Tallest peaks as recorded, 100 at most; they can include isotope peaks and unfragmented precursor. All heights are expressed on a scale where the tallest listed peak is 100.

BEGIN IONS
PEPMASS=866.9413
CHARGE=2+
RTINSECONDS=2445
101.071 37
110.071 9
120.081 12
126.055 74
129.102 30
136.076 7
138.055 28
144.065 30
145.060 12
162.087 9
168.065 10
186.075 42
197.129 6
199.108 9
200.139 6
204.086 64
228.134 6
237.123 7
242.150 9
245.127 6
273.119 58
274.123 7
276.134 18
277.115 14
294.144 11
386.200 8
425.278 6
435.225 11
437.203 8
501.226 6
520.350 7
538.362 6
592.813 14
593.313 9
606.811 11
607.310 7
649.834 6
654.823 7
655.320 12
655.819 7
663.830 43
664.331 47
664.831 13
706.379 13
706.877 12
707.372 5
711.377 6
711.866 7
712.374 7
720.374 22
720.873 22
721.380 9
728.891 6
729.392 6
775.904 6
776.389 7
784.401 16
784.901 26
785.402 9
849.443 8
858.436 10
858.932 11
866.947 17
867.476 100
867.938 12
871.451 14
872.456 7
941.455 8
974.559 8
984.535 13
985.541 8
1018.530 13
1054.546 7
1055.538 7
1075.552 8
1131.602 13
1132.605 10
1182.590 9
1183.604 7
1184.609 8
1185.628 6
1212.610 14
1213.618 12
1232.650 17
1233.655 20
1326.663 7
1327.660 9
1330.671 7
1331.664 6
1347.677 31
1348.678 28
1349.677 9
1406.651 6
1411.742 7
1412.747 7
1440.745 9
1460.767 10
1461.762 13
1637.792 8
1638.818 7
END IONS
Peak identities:
mz,ion
294.14,y2
871.45,y7
984.54,y8
1131.60,y9
1232.65,y10
1347.68,y11
1460.77,y12
145.06,b2
273.12,b3
386.20,b4
501.23,b5
1018.53,b9
1075.55,b10
1212.61,b11
606.81,b11++
1326.66,b12
663.83,b12++
720.37,b13++
784.40,b14++
276.13,y2-H2O
277.12,y2-NH3
654.82,b12-H2O++
655.32,b12-NH3++
711.87,b13-NH3++
245.13,a3
1184.61,a11
101.07,Q immonium
110.07,H immonium
120.08,F immonium
274.12,b3 isotope
607.31,b11++ isotope
655.82,b12-NH3++ isotope
664.33,b12++ isotope
664.83,b12++ 2nd isotope
720.87,b13++ isotope
721.38,b13++ 2nd isotope
784.90,b14++ isotope
785.40,b14++ 2nd isotope
872.46,y7 isotope
985.54,y8 isotope
1132.61,y9 isotope
1213.62,b11 isotope
1233.66,y10 isotope
1327.66,b12 isotope
1348.68,y11 isotope
1349.68,y11 2nd isotope
1461.76,y12 isotope
Plausible peptides:
  SGQIDTFLRGHNLQF (confident, 99%)
PTMs: none; Calculated mass: 1731.8693 Da; Cleavages seen: 13 of 14; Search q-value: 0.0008; Protein: Extensin-like isoform X1 (LOC103514102, A0A3Q0J3G4); Precursor neutral mass: 1731.868 Da

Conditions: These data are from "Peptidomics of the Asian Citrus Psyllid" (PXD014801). The sample was prepared from Diaphorina citri. Measurement was carried out with no protease digestion. Which instrument? Orbitrap Fusion Lumos.